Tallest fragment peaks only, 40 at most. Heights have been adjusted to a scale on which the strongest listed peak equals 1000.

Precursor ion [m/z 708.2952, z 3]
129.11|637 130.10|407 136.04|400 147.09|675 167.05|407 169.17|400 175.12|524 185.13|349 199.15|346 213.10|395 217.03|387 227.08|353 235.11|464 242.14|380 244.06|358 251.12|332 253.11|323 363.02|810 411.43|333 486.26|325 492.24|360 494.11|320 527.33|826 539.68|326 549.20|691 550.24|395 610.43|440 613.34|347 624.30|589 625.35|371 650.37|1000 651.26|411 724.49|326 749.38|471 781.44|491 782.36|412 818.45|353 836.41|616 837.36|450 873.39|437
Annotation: -
Proposed peptides: no peptide assigned

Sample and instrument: The sample was sourced from Mus musculus. The data come from Orbitrap Fusion Lumos. Expect fragment mass errors of up to 0.5 m/z.